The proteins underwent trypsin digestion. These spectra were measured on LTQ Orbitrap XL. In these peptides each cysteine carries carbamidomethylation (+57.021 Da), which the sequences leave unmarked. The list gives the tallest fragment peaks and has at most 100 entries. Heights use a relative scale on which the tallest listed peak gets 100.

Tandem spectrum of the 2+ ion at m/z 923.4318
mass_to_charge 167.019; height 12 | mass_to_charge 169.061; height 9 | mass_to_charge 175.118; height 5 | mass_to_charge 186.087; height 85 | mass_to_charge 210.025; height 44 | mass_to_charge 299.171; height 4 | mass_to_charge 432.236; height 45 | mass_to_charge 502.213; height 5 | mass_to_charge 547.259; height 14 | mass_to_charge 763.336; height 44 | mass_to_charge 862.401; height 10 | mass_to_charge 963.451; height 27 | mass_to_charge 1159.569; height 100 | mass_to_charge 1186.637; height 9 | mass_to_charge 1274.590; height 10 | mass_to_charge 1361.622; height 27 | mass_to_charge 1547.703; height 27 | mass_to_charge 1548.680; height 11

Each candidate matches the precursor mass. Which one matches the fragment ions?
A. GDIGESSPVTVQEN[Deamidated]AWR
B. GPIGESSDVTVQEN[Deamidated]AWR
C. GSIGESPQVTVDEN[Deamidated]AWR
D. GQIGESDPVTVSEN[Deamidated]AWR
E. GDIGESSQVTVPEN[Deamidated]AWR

Selected: D, GQIGESDPVTVSEN[Deamidated]AWR.

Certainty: 99%
Annotation: 169.061 (b2-NH3), 175.118 (y1), 186.087 (b2), 299.171 (b3), 432.236 (y3), 547.259 (y4), 763.336 (y6), 862.401 (y7), 963.451 (y8), 1159.569 (y10), 1274.590 (y11), 1361.622 (y12), 1547.703 (y14)